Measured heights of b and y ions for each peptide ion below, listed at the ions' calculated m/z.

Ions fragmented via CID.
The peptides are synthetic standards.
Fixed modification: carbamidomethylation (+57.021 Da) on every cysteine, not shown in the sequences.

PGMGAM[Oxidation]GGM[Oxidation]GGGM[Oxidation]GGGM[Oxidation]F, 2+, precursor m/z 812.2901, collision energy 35
1063.36/100 (y12)
1140.39/85 (b13)
561.22/70 (b6)
802.29/50 (y9)
484.19/40 (y5)
822.29/38 (b9)
688.24/33 (y7)
1254.44/30 (b15)
1197.42/27 (b14)
1311.46/25 (b16)
745.26/23 (y8)
936.34/23 (b11)
1006.34/23 (y11)
879.32/20 (b10)
1210.40/20 (y13)
618.24/18 (b7)
949.32/18 (y10)
631.22/15 (y6)
993.36/15 (b12)
313.12/12 (y2)
370.14/10 (y3)
414.18/10 (b5)
675.26/10 (b8)
427.16/7 (y4)
1338.46/7 (y15)
1281.44/5 (y14)

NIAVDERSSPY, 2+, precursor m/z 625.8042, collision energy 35
972.47/100 (b9)
1023.47/69 (y9)
279.13/55 (y2)
853.37/36 (y7)
952.44/28 (y8)
535.27/20 (b10 2+)
228.13/18 (b2)
299.17/15 (b3)
398.24/11 (b4)
738.34/10 (y6)
885.44/10 (b8)
512.24/8 (y9 2+)
798.41/8 (b7)
513.27/7 (b5)
366.17/6 (y3)
486.74/5 (b9 2+)
568.78/5 (y10 2+)
609.30/5 (y5)
453.20/2 (y4)
642.31/2 (b6)
1069.53/2 (b10)
476.72/1 (y8 2+)

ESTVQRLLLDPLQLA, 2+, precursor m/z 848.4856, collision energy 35
803.96/100 (b14 2+)
1040.61/57 (b9)
747.42/51 (b13 2+)
1155.64/50 (b10)
656.36/36 (y6)
541.33/29 (y5)
927.53/17 (b8)
769.45/13 (y7)
683.39/12 (b12 2+)
1365.77/9 (b12)
814.44/8 (b7)
689.92/7 (y12 2+)
740.45/6 (y13 2+)
882.53/5 (y8)
701.36/4 (b6)
783.96/4 (y14 2+)
1151.71/4 (y10)
626.85/3 (b11 2+)
331.20/2 (y3)
995.61/2 (y9)
1279.77/2 (y11)
545.26/1 (b5)
576.36/1 (y10 2+)
578.32/1 (b10 2+)
640.39/1 (y11 2+)
1252.69/1 (b11)
1493.83/1 (b13)

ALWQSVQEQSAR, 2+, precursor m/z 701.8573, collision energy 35
609.80/100 (y10 2+)
904.45/70 (y8)
718.35/61 (y6)
590.29/32 (y5)
1032.51/29 (y9)
817.42/27 (y7)
461.25/23 (y4)
685.37/23 (b6)
333.19/19 (y3)
1070.53/17 (b9)
499.27/14 (b4)
942.47/13 (b8)
813.43/12 (b7)
586.30/11 (b5)
371.21/10 (b3)
1157.56/7 (b10)
1218.59/5 (y10)
1228.60/5 (b11)
246.16/4 (y2)
666.34/3 (y11 2+)
516.76/2 (y9 2+)

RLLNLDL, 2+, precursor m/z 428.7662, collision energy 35
725.43/100 (b6)
610.40/45 (b5)
363.22/36 (b6 2+)
247.13/31 (y2)
497.32/17 (b4)
132.10/15 (y1)
383.28/11 (b3)
360.21/8 (y3)
305.71/7 (b5 2+)
474.26/4 (y4)
270.19/2 (b2)
587.34/2 (y5)

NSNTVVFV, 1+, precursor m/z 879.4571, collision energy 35
615.31/100 (b6)
762.38/55 (b7)
516.24/37 (b5)
417.17/6 (b4)
463.29/5 (y4)
564.34/3 (y5)
316.13/2 (b3)
364.22/2 (y3)
678.38/2 (y6)
765.41/1 (y7)

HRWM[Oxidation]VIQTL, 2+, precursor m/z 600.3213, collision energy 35
484.25/100 (b7 2+)
534.77/87 (b8 2+)
839.43/47 (b6)
967.49/21 (b7)
726.35/17 (b5)
420.22/12 (b6 2+)
233.15/9 (y2)
294.17/9 (b2)
627.28/8 (b4)
361.21/7 (y3)
573.36/6 (y5)
480.25/5 (b3)
906.48/5 (y7)
363.68/4 (b5 2+)
474.29/4 (y4)
1062.58/2 (y8)

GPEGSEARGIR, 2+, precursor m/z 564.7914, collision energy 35
423.23/100 (y8 2+)
954.46/32 (b10)
487.75/17 (y9 2+)
345.22/14 (y3)
572.36/14 (y5)
175.12/12 (y1)
286.68/12 (y5 2+)
784.36/9 (b8)
557.22/8 (b6)
284.12/7 (b3)
536.28/6 (y10 2+)
392.68/5 (b8 2+)
501.33/5 (y4)
845.46/4 (y8)
341.15/3 (b4)
394.72/3 (y7 2+)
477.74/3 (b10 2+)
288.20/2 (y2)
351.21/2 (y6 2+)
428.18/2 (b5)
701.41/2 (y6)
788.44/2 (y7)
841.38/2 (b9)
628.26/1 (b7)
974.50/1 (y9)

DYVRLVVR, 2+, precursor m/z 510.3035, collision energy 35
452.79/100 (y7 2+)
845.49/11 (b7)
175.12/6 (y1)
486.34/6 (y4)
746.42/5 (b6)
279.10/3 (b2)
274.19/2 (y2)
371.26/2 (y6 2+)
373.26/2 (y3)
534.27/2 (b4)
647.35/1 (b5)

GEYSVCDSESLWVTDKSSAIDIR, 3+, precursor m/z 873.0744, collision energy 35
1041.49/100 (y18 2+)
811.29/45 (b7)
1134.54/39 (y20 2+)
1091.03/26 (y19 2+)
961.48/23 (y17 2+)
1216.08/13 (y21 2+)
903.97/12 (y16 2+)
695.87/11 (y12 2+)
860.45/9 (y15 2+)
752.41/8 (y13 2+)
1165.51/8 (b21 2+)
696.27/6 (b6)
288.20/5 (y2)
795.93/5 (y14 2+)
1015.94/5 (b18 2+)
536.24/4 (b5)
553.30/4 (y10 2+)
602.83/4 (y11 2+)
761.42/4 (y7)
437.17/3 (b4)
674.38/3 (y6)
972.42/3 (b17 2+)
1114.40/3 (b10)
1204.65/3 (y11)
1227.48/3 (b11)
350.13/2 (b3)
502.77/2 (y9 2+)
516.31/2 (y4)
587.35/2 (y5)
889.51/2 (y8)
898.32/2 (b8)
1004.54/2 (y9)
1027.37/2 (b9)
1051.45/2 (b19 2+)
1108.00/2 (b20 2+)
1222.05/2 (b22 2+)
445.26/1 (y8 2+)
1105.58/1 (y10)
1390.73/1 (y12)
1413.56/1 (b12)

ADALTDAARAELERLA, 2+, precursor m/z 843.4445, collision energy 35
750.41/100 (y14 2+)
550.31/33 (y10 2+)
807.93/9 (y15 2+)
742.38/8 (b14 2+)
601.37/7 (y5)
801.45/6 (y7)
1085.52/6 (b11)
359.24/4 (y3)
798.92/4 (b15 2+)
1327.65/4 (b13)
514.80/3 (y9 2+)
714.89/3 (y13 2+)
1198.61/3 (b12)
607.83/2 (y11 2+)
730.41/2 (y6)
885.44/2 (b9)
599.81/1 (b12 2+)
658.30/1 (b7)